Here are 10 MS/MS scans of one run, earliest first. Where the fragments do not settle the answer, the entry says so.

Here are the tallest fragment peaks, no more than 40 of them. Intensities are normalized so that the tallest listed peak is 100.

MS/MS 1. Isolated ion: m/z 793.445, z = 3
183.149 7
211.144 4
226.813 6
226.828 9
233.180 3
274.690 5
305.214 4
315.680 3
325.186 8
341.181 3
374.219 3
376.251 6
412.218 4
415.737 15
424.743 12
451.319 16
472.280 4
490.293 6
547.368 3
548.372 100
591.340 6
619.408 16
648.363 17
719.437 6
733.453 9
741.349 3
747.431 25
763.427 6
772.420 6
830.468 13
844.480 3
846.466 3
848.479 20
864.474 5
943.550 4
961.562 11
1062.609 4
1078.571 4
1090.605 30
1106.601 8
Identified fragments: none made
Possible peptides: unidentified

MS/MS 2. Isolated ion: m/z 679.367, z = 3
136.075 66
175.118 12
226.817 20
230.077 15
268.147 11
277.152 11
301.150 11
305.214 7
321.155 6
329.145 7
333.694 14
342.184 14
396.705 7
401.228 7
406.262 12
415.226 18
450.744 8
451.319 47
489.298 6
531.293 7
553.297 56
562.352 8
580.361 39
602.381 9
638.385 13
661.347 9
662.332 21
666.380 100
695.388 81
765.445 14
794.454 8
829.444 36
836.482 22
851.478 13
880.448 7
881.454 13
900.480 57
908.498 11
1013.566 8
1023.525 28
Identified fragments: y1 = 451.319 | y2 = 580.361 | y3 = 695.388 | y4 = 794.454 | y5 = 851.478 | y6 = 908.498 | y7 = 1023.525 | b1 = 406.262 | b2 = 553.297 | b3 = 666.380 | b4 = 829.444 | b5 = 900.480 | b6 = 1013.566 | y2-H2O = 562.352 | b2-CH4SO = 489.298 | b3-CH4SO = 602.381 | b4-CH4SO = 765.445 | b5-CH4SO = 836.482 | a3 = 638.385 | internal N(deam)GG = 230.077 | internal LY = 277.152 | internal N(deam)GGV = 329.145 | imm(Y) = 136.075 | cleaved tag = 305.214
Possible peptides:
1. (tmtpro)-TM(ox)LYAIN(deam)GGVDEK(tmtpro) (0.99)
Mods: a TMTpro tag on the N-terminus, oxidation on M2, deamidation on N7 and a TMTpro tag on K13 | Matched intensity: 78%

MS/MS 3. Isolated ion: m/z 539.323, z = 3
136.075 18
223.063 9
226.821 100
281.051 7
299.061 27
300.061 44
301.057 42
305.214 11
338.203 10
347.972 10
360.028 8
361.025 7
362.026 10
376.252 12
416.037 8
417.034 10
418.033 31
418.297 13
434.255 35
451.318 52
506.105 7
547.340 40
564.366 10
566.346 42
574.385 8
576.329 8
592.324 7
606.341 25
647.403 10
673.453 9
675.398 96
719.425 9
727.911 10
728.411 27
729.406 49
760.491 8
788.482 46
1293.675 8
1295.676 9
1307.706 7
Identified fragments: y1 = 451.318 | y2 = 566.346 | y3 = 729.406 | b1 = 434.255 | b2 = 547.340 | b3 = 675.398 | b4 = 788.482 | a3 = 647.403 | a4 = 760.491 | imm(Y) = 136.075 | cleaved tag = 305.214
Possible peptides:
1. (tmtpro)-ELQLVYN(deam)K(tmtpro) (0.99)
Mods: a TMTpro tag on the N-terminus, deamidation on N7 and a TMTpro tag on K8 | Matched intensity: 45%

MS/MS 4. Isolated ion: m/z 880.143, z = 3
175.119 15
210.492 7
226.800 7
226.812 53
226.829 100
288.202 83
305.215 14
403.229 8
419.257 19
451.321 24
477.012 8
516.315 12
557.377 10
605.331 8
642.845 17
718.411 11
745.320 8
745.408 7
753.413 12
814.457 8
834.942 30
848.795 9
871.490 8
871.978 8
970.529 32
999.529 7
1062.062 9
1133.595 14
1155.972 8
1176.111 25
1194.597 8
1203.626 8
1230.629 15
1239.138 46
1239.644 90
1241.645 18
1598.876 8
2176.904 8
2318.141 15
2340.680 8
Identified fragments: y1 = 175.119 | y2 = 288.202 | y3 = 403.229 | y4 = 516.315 | y7 = 745.408 | y9 = 970.529 | y10 = 1133.595 | b1 = 419.257 | b2 = 605.331 | b3 = 718.411 | b7++ = 753.413 | b8++ = 834.942 | b13++ = 1062.062 | b15++ = 1176.111 | cleaved tag = 305.215
Possible peptides:
1. (tmtpro)-NWID(-h2o)K(tmtpro)EEYPQSAAIDLR (0.45)
2. (tmtpro)-NWIDK(tmtpro)E(-h2o)EYPQSAAIDLR (0.20)
3. (tmtpro)-NWIDK(tmtpro)EE(-h2o)YPQSAAIDLR (0.20)

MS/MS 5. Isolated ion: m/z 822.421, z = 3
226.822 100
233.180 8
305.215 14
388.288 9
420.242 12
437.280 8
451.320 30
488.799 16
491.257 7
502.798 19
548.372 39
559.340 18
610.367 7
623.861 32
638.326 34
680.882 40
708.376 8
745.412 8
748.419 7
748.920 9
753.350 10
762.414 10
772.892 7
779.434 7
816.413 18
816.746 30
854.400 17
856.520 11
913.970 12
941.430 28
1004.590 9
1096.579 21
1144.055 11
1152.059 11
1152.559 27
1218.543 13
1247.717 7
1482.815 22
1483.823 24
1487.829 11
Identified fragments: y5 = 491.257 | y6 = 638.326 | y7 = 753.350 | y8 = 854.400 | y9 = 941.430 | y11 = 1218.543 | b5++ = 437.280 | b6 = 1004.590 | b6++ = 502.798 | b7++ = 559.340 | b8++ = 623.861 | b9++ = 680.882 | b10++ = 762.414 | b13++ = 913.970 | b5-NH3 = 856.520 | prec-NH3+++ = 816.413 | cleaved tag = 305.215 | prec-NH3+++ isotope = 816.746
Possible peptides:
1. (tmtpro)-IRGELMIENYSTDFSGATR picked at isotope +1 (0.99)
Mods: a TMTpro tag on the N-terminus | Matched intensity: 45% | From protein: Outer membrane protein beta-barrel domain-containing protein (Bd0100, Q6MRI0)

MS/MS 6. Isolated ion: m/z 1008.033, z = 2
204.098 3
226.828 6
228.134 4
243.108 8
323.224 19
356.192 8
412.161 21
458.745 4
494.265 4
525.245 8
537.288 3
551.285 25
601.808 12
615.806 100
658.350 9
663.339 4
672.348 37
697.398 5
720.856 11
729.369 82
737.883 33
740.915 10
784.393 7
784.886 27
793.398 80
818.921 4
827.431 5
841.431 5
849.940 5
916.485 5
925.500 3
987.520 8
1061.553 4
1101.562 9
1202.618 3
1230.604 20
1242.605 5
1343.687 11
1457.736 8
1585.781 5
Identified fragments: y2 = 204.098 | b5 = 916.485 | b6 = 987.520 | b7 = 1101.562 | b7++ = 551.285 | b8 = 1230.604 | b8++ = 615.806 | b9 = 1343.687 | b9++ = 672.348 | b10 = 1457.736 | b10++ = 729.369 | b11 = 1585.781 | b11++ = 793.398 | b12++ = 849.940 | b9-H2O++ = 663.339 | b10-NH3++ = 720.856 | b11-H2O++ = 784.393 | b11-NH3++ = 784.886 | b12-NH3++ = 841.431 | internal IN = 228.134 | internal NQ = 243.108 | internal INQ = 356.192
Possible peptides:
1. (tmtpro)-Q(-nh3)YHLSANEINQIINA (0.70)

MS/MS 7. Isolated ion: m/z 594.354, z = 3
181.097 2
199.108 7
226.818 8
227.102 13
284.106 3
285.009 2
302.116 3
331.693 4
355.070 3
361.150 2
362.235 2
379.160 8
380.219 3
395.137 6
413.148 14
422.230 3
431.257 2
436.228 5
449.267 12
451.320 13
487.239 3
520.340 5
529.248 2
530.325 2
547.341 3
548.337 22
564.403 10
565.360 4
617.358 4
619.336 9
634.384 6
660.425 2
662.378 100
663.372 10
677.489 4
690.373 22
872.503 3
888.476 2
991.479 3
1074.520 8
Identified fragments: y1 = 451.320 | y2 = 564.403 | y3 = 677.489 | b1 = 362.235 | b4 = 619.336 | b5 = 690.373 | b7 = 888.476 | b8 = 991.479 | a2 = 449.267 | a5 = 662.378 | internal PTC-H2O = 284.106 | internal PTC = 302.116
Possible peptides:
1. (tmtpro)-GDAAAPTCILLK(tmtpro) (0.99)
Mods: a TMTpro tag on the N-terminus and a TMTpro tag on K12 | Matched intensity: 54%

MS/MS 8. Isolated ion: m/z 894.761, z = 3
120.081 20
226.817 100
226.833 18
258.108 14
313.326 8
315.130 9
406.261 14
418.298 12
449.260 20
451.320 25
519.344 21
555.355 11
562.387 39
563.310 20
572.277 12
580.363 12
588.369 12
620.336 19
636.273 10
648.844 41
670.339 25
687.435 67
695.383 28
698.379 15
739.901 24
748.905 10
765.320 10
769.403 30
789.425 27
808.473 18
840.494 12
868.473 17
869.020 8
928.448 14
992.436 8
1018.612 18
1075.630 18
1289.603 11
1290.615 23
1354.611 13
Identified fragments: y6 = 636.273 | y7 = 765.320 | y10 = 992.436 | b1 = 406.261 | b2 = 519.344 | b3 = 670.339 | b4 = 769.403 | b5 = 868.473 | y6-CH4SO = 572.277 | y10-CH4SO = 928.448 | y13-CH4SO = 1289.603 | imm(F) = 120.081
Possible peptides:
1. (tmtpro)-TLC(triox)VVQEGFPTYGGLEGGAM(ox)ER (0.40)

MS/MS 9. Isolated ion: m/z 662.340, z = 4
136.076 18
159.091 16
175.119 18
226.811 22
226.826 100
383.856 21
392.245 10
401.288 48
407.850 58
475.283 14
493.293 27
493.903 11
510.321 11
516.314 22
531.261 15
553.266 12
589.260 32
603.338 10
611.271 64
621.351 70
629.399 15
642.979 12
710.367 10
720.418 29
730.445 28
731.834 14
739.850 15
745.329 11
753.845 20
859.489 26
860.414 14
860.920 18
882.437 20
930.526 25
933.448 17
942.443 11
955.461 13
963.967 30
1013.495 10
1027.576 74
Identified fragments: y1 = 175.119 | y3 = 401.288 | y4 = 516.314 | y5 = 629.399 | y6 = 730.445 | y7 = 859.489 | y8 = 930.526 | y9 = 1027.576 | y15++ = 882.437 | y16++ = 963.967 | y17++ = 1013.495 | b1 = 392.245 | b2 = 493.293 | b3 = 621.351 | b4 = 720.418 | y16-NH3++ = 955.461 | b2-H2O = 475.283 | b3-H2O = 603.338 | imm(Y) = 136.076 | imm(W) = 159.091
Possible peptides:
1. (tmtpro)-STQVYGQDVWLPAETLDLIR plus a calcium ion in place of two protons (+37.947 Da), site not determined (0.90)

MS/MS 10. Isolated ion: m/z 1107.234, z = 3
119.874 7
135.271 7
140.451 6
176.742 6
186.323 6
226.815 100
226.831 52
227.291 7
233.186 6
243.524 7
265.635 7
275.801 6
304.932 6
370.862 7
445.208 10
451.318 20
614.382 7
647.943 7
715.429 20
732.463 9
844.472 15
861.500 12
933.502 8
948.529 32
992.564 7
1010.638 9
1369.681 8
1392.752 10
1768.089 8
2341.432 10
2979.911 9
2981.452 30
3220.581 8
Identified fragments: y1 = 451.318 | y2 = 614.382 | y3 = 715.429 | y4 = 844.472 | b4 = 732.463 | b5 = 861.500 | b6 = 948.529 | internal PFAE = 445.208
Possible peptides:
1. (tmtpro)-INTVESPFAEYSSLDELFQETYK(tmtpro) picked at isotope +1 (0.90)
Mods: a TMTpro tag on the N-terminus and a TMTpro tag on K23 | Matched intensity: 27%

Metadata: Peptides were generated by digestion with trypsin. The peptides were measured on Orbitrap Fusion Lumos.